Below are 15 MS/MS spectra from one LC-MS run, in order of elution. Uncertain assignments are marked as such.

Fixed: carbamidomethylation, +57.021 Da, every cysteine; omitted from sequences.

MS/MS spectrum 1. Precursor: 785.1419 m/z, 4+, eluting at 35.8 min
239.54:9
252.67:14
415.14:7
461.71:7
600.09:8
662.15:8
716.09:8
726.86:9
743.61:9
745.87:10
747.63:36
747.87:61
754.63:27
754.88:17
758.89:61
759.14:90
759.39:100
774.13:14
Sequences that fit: unknown

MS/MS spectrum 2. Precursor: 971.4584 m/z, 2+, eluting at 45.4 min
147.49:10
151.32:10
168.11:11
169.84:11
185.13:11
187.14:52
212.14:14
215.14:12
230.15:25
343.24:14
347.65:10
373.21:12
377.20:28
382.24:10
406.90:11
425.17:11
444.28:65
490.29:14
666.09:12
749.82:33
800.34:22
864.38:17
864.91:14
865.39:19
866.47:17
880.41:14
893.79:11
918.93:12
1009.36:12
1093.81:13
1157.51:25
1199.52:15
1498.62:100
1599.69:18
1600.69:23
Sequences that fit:
1. TIKTPEDGGYTCEITEK (prob. 90%)
Fragment assignments:
| m/z | ion |
|---|---|
| 1498.62 | y(13) |
| 444.28 | b(4) |
| 187.14 | a(2) |
| 749.82 | y(13)^2 |
| 377.20 | y(3) |
| 1157.51 | y(10) |
| 230.15 | internal KT |
| 1600.69 | y(14) iso1 |
| 800.34 | y(14)^2 |
| 1599.69 | y(14) |
| 864.38 | y(15)^2 |
| 490.29 | y(4) |
| 212.14 | internal KT-18 |
| 880.41 | y(7) |
| 343.24 | b(3) |
| 215.14 | b(2) |

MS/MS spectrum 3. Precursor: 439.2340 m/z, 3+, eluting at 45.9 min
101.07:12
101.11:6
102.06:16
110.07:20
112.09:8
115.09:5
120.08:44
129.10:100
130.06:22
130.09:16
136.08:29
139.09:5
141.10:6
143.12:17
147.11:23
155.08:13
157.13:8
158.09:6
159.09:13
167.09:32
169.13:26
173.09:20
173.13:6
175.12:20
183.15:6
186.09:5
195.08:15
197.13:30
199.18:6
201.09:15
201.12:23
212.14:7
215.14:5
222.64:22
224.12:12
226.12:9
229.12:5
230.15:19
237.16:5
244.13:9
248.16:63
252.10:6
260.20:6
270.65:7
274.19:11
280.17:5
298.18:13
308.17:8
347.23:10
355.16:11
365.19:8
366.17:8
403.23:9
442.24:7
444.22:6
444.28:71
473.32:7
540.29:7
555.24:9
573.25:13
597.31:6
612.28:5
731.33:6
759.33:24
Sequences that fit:
1. AEDKEWIPVTK (prob. 98%)
Fragment assignments:
| m/z | ion |
|---|---|
| 129.10 | y(1)-18 |
| 444.28 | y(4) |
| 248.16 | y(2) |
| 759.33 | b(6) |
| 147.11 | y(1) |
| 222.64 | y(4)^2 |
| 173.09 | a(2) |
| 230.15 | y(2)-18 |
| 130.09 | y(1)-17 |
| 102.06 | imm(E) |
| 201.09 | b(2) |
| 298.18 | internal PVT |
| 159.09 | imm(W) |
| 573.25 | b(5) |
| 347.23 | y(3) |
| 555.24 | b(5)-18 |
| 101.11 | imm(K) |

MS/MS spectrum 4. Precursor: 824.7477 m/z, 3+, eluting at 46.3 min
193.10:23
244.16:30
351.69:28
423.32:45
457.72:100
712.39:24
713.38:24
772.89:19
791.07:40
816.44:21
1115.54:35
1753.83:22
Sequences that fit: not identified

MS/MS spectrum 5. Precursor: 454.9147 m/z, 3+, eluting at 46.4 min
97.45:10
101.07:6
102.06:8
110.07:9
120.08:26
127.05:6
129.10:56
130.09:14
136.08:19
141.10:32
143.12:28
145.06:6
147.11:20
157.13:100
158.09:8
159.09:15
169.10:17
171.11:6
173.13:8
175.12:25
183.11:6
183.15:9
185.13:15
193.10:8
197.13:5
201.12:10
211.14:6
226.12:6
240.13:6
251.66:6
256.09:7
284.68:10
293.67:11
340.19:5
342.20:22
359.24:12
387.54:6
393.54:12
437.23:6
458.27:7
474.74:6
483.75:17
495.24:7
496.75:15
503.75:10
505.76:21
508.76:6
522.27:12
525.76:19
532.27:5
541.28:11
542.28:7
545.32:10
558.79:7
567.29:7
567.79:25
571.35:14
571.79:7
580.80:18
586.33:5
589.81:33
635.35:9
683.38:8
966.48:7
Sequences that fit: no peptide assigned

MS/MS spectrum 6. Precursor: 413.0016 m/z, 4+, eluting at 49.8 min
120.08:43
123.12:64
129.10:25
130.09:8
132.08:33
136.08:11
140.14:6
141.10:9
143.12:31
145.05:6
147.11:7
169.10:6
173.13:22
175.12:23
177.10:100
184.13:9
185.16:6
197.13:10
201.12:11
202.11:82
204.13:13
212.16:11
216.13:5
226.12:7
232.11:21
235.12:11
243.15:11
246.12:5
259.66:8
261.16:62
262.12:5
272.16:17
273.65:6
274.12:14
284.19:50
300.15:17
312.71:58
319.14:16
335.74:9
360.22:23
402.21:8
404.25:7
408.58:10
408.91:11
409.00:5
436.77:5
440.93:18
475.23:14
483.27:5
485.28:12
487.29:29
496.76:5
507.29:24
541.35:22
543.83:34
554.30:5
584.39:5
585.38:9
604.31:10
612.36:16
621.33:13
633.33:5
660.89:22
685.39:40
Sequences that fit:
1. KSIPHITSDRLLIR (prob. 90%)
Fragment assignments:
| m/z | ion |
|---|---|
| 543.83 | y(9)^2 |
| 487.29 | y(8)^2 |
| 175.12 | y(1) |
| 660.89 | y(11)^2 |
| 440.93 | y(11)^3 |
| 612.36 | y(10)^2 |
| 408.91 | y(10)^3 iso1 |
| 408.58 | y(10)^3 |
| 335.74 | y(5)^2 |
| 273.65 | b(5)-17^2 |
| 216.13 | b(2) |
| 436.77 | y(7)^2 |

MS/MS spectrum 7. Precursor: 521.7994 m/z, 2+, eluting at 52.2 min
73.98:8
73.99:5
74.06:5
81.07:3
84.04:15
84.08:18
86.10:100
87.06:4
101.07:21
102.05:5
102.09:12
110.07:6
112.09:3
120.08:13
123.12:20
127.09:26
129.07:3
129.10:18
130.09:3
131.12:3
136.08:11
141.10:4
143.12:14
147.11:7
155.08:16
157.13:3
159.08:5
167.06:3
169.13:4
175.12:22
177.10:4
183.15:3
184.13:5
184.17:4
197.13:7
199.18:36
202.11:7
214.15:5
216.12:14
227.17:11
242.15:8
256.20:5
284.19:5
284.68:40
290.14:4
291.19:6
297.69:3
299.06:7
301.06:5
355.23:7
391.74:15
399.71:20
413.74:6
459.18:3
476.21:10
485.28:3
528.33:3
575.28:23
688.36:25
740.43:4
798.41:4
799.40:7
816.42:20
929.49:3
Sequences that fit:
1. LLQVAVEDR (prob. 70%)
Fragment assignments:
| m/z | ion |
|---|---|
| 86.10 | imm(L/I) |
| 199.18 | a(2) |
| 688.36 | y(6) |
| 175.12 | y(1) |
| 101.07 | imm(Q) |
| 816.42 | y(7) |
| 399.71 | y(7)-18^2 |
| 84.04 | imm(E-18) |
| 227.17 | b(2) |
| 799.40 | y(7)-17 |
| 355.23 | b(3) |
| 102.05 | imm(E) |
| 290.14 | y(2) |
| 798.41 | y(7)-18 |
| 112.09 | imm(R-17) |

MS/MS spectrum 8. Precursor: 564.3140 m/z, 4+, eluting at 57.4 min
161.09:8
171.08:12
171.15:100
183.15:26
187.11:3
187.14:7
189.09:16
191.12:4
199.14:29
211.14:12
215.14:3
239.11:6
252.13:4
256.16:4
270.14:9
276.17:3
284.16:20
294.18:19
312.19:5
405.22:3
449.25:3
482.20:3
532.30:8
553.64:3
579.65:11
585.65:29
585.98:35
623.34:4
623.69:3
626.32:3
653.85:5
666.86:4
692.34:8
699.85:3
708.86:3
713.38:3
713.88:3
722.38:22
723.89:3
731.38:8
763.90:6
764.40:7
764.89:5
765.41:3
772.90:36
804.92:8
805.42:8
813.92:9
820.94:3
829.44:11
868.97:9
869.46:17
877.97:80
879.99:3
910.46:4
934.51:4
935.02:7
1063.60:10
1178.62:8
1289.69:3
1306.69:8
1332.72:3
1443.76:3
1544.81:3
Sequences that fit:
1. VVSTLPITHQDWLRGKEFK (prob. 99%)
Fragment assignments:
| m/z | ion |
|---|---|
| 171.15 | a(2) |
| 877.97 | y(14)^2 |
| 772.90 | y(12)^2 |
| 585.98 | y(14)^3 iso1 |
| 585.65 | y(14)^3 |
| 199.14 | b(2) |
| 183.15 | internal LP-28 |
| 722.38 | y(11)^2 |
| 294.18 | y(2) |
| 869.46 | y(14)-17^2 |
| 189.09 | internal ST |
| 211.14 | internal LP |
| 171.08 | internal ST-18 |
| 829.44 | y(13)^2 |
| 1063.60 | y(8) |
| 868.97 | y(14)-18^2 |
| 1178.62 | y(9) |
| 692.34 | internal PITHQD |
| 1306.69 | y(10) |
| 532.30 | y(8)^2 |
| 161.09 | internal ST-28 |
| 764.40 | y(12)-18^2 iso1 |
| 187.14 | internal TL-28 |
| 935.02 | y(15)^2 iso1 |
| 763.90 | y(12)-18^2 |
| 239.11 | internal TH |
| 653.85 | y(10)^2 |
| 312.19 | internal TLP |
| 934.51 | y(15)^2 |
| 623.34 | y(15)^3 |
| 449.25 | internal PITH |
| 405.22 | y(3)-18 |
| 1544.81 | y(12) |
| 276.17 | y(2)-18 |
| 482.20 | internal THQD |
| 187.11 | internal VS |
| 1443.76 | y(11) |
| 215.14 | internal TL |

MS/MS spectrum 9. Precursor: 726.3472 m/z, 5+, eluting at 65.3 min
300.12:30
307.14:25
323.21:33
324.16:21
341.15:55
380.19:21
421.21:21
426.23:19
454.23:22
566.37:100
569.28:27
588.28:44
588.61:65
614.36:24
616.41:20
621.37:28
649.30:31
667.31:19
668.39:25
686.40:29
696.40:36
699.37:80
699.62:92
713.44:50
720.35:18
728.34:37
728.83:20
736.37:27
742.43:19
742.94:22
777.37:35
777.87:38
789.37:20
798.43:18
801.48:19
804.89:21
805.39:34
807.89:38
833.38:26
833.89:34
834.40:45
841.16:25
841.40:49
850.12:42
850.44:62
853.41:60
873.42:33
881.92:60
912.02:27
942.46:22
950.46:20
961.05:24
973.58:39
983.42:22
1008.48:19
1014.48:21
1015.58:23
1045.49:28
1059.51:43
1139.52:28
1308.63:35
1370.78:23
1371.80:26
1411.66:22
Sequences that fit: unknown

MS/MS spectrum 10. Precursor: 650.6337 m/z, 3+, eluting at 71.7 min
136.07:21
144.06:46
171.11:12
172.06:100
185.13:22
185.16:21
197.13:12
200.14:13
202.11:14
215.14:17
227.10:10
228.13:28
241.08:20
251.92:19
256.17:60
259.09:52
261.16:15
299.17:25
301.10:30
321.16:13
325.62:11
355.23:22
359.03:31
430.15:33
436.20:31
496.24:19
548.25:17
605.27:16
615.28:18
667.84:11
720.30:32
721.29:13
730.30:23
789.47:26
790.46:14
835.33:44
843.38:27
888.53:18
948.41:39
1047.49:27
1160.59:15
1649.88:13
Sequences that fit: unassigned

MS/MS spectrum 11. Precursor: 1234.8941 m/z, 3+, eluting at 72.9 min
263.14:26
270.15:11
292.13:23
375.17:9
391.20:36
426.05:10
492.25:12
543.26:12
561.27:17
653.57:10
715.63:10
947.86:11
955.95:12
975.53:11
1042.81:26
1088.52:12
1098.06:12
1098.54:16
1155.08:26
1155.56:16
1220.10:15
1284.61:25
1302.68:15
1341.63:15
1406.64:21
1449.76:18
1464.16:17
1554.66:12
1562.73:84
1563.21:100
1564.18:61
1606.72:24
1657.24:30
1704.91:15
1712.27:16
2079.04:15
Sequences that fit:
1. VYQTSPTDEDEEDDESSAAALFTSELLRQEQAK (prob. 90%)
Fragment assignments:
| m/z | ion |
|---|---|
| 1562.73 | y(28)^2 |
| 391.20 | b(3) |
| 263.14 | b(2) |
| 1155.08 | y(21)^2 |
| 1449.76 | y(12) |
| 561.27 | b(5)-18 |
| 1712.27 | y(31)-17^2 |
| 2079.04 | y(19) |
| 1341.63 | y(24)^2 |
| 1302.68 | y(11) |
| 1704.91 | y(15) |
| 492.25 | b(4) |
| 975.53 | y(18)^2 |

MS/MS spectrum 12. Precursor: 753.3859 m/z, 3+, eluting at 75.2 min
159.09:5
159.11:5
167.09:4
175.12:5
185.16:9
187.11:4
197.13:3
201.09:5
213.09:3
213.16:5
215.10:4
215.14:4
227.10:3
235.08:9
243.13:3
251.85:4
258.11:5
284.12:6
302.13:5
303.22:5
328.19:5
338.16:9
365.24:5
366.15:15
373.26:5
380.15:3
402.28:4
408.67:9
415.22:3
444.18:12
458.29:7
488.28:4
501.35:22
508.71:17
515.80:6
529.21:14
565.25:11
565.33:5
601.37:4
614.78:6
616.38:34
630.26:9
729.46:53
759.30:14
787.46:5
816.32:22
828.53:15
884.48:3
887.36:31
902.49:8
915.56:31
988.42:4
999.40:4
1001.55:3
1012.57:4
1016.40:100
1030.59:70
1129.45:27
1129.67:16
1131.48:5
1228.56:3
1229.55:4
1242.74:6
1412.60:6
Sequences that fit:
1. ELQNTAASEGQVVVLECRVR (prob. 60%)
Fragment assignments:
| m/z | ion |
|---|---|
| 1030.59 | y(8) |
| 1129.67 | y(9) |
| 515.80 | y(8)^2 |
| 175.12 | y(1) |
| 565.33 | y(9)^2 |
| 1012.57 | y(8)-18 |
| 1229.55 | b(12) iso1 |
| 215.14 | a(2) |
| 243.13 | b(2) |
| 1228.56 | b(12) |

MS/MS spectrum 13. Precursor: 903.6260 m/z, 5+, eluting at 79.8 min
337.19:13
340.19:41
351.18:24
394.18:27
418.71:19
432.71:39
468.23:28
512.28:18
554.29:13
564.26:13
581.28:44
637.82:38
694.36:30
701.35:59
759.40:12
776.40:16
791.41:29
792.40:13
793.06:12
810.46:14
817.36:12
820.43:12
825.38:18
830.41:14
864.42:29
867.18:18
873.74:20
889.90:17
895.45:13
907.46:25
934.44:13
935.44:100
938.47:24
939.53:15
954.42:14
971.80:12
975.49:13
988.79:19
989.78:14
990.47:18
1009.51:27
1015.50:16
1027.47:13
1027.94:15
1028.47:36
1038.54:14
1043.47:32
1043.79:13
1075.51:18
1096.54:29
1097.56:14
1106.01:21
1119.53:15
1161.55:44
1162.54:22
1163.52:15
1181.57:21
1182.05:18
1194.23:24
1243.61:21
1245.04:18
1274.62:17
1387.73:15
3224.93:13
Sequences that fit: no confident match
Several fragments fit a peptide of similar m/z: ALYDTFSAFGNILSCK (2+), giving y(3) 394.18, y(7) 791.41, y(8) 938.47, y(9) 1009.51, y(10) 1096.54, y(11) 1243.61

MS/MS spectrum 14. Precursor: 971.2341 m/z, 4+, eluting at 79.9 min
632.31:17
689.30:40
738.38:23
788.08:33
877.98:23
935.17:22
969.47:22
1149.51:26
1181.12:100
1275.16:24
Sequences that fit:
1. SARDCVPFSELASTPSGAFFQGISFPEISTRPPLGR (prob. 60%)
Fragment assignments:
| m/z | ion |
|---|---|
| 1181.12 | y(22)^2 |
| 689.30 | b(6) |
| 1149.51 | b(10) |
| 1275.16 | y(24)^2 |
| 877.98 | y(16)^2 |

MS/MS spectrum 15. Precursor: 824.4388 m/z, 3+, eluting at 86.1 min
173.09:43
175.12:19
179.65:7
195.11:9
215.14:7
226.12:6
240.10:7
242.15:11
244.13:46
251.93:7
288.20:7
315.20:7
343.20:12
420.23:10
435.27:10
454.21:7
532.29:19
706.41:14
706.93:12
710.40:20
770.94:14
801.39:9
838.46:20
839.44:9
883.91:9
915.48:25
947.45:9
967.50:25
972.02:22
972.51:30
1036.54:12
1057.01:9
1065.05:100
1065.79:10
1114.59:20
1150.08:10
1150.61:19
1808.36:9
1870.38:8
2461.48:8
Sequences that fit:
1. TAAVGEICEEGLRVLEGLAASGLR (prob. 90%)
Fragment assignments:
| m/z | ion |
|---|---|
| 1065.05 | y(20)^2 |
| 244.13 | b(3) |
| 173.09 | b(2) |
| 915.48 | y(17)^2 |
| 972.02 | y(18)^2 |
| 1114.59 | y(21)^2 |
| 175.12 | y(1) |
| 706.41 | y(14)^2 |
| 770.94 | y(15)^2 |
| 1036.54 | y(19)^2 |
| 343.20 | b(4) |
| 242.15 | internal AAV |
| 288.20 | y(2) |
| 315.20 | a(4) |
| 226.12 | b(3)-18 |

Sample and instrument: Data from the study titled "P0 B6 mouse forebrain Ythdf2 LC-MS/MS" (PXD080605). Organism of origin: Mus musculus. Recorded for this sample: strain: C57BL/6; material: forebrain; time: postnatal day 0; genotype: wild type; treatment: Ythdf2 antibody pull-down; extract: co-immunoprecipitation, in-gel digest. Proteins were subjected to digestion with trypsin. The measurements used Q Exactive Plus as the mass spectrometer and HCD for fragmentation.